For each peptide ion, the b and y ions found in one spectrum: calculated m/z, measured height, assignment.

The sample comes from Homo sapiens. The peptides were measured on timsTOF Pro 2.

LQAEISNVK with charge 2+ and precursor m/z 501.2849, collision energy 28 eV
242.150	9	b2
360.224	12	y3
442.230	8	b4
447.256	23	y4
555.314	7	b5
560.340	23	y5
689.383	16	y6
760.420	100	y7
888.479	12	y8

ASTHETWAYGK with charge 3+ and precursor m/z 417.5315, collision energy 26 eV
367.198	58	y3
397.183	81	b4
438.235	73	y4
496.235	29	y8^2+
526.226	35	b5
546.759	32	y9^2+
590.275	76	y10^2+
624.314	45	y5
627.273	100	b6
725.362	35	y6
813.353	55	b7
854.404	36	y7
884.390	29	b8
991.463	15	y8

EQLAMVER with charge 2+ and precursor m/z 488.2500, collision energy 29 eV
258.108	62	b2
403.230	100	y3
534.270	61	y4
605.308	74	y5
718.392	57	y6

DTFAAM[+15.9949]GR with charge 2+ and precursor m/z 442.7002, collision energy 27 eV
217.082	11	b2
232.140	18	y2
364.150	13	b3
379.176	21	y3
435.187	20	b4
450.213	100	y4
521.250	52	y5
668.318	32	y6
769.366	7	y7

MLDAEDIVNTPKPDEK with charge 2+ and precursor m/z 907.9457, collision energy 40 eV
276.155	36	y2
431.196	72	b4
488.235	100	y4
560.238	58	b5
616.330	26	y5
675.265	78	b6
713.383	74	y6
788.349	40	b7
814.430	50	y7
887.418	65	b8
928.473	70	y8
1001.461	69	b9
1027.542	59	y9
1102.509	26	b10
1140.626	64	y10
1255.653	50	y11
1384.695	13	y12
1539.736	14	b14
1570.760	50	y14
1668.779	57	b15

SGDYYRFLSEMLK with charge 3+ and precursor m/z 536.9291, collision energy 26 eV
260.197	59	y2
391.237	39	y3
512.286	22	y8^2+
593.818	62	y9^2+
607.312	46	y5
675.350	100	y10^2+
720.396	16	y6
732.863	69	y11^2+
742.315	26	b6
761.374	76	y12^2+
889.384	43	b7
1002.468	18	b8
1089.500	42	b9

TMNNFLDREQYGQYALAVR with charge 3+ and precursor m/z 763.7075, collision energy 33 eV
233.095	16	b2
345.224	19	y3
346.708	17	y6^2+
347.138	7	b3
458.309	9	y4
461.181	21	b4
520.780	16	y9^2+
529.346	38	y5
561.256	21	b9^2+
608.250	29	b5
625.285	70	b10^2+
692.409	100	y6
706.817	41	b11^2+
721.334	11	b6
727.381	20	y12^2+
735.328	23	b12^2+
784.894	60	y13^2+
799.357	60	b13^2+
820.468	41	y7
836.361	3	b7
841.436	56	y14^2+
877.489	20	y8
880.888	17	b14^2+
914.971	38	y15^2+
916.407	18	b15^2+
971.992	25	y16^2+
972.949	20	b16^2+
1008.468	34	b17^2+
1029.014	93	y17^2+
1040.552	31	y9
1094.534	8	y18^2+
1121.504	7	b9
1168.611	15	y10
1249.563	17	b10
1297.654	19	y11
1412.626	3	b11
1469.648	10	b12
1597.706	11	b13

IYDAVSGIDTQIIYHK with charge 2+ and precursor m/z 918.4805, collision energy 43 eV
277.155	74	b2
284.172	43	y2
392.182	100	b3
447.235	17	y3
463.219	44	b4
560.319	34	y4
562.287	40	b5
649.319	41	b6
673.403	32	y5
706.341	29	b7
801.462	37	y6
819.425	41	b8
902.509	49	y7
934.452	8	b9
1017.536	30	y8
1035.499	38	b10
1130.620	35	y9
1163.558	30	b11
1187.642	37	y10
1274.674	15	y11
1276.642	36	b12
1373.742	15	y12
1389.726	18	b13
1444.779	34	y13
1552.789	8	b14
1559.806	7	y14

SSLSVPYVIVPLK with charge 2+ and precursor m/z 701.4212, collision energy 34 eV
288.155	40	b3
357.250	37	y3
375.187	42	b4
456.318	66	y4
569.402	47	y5
668.471	29	y6
831.534	25	y7
833.440	16	b8
928.587	72	y8
946.524	17	b9
1027.655	28	y9
1114.687	100	y10
1227.771	8	y11

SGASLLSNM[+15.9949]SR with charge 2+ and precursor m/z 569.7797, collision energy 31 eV
303.130	12	b4
409.186	11	y3
416.214	19	b5
523.229	26	y4
529.298	12	b6
610.261	100	y5
723.345	48	y6
836.429	22	y7
877.408	6	b9
923.461	9	y8
994.499	18	y9

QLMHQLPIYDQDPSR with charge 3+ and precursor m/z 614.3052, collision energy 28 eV
359.204	74	y3
376.200	54	b6^2+
424.726	8	b7^2+
474.231	59	y4
481.268	85	b8^2+
510.249	46	b4
545.762	100	y9^2+
562.800	81	b9^2+
602.289	25	y5
602.304	99	y10^2+
620.313	74	b10^2+
638.308	81	b5
717.316	81	y6
734.863	57	y12^2+
751.392	93	b6
790.382	69	b13^2+
848.445	33	b7
880.380	72	y7
961.529	47	b8
993.464	9	y8
1090.516	25	y9
1203.600	10	y10

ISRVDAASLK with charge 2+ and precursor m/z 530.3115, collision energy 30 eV
260.197	34	y2
347.229	18	y3
357.224	18	b3
418.266	32	y4
456.293	21	b4
489.303	27	y5
571.320	40	b5
604.330	24	y6
642.357	20	b6
703.398	22	y7
713.394	55	b7
800.426	100	b8
913.510	78	b9
946.532	18	y9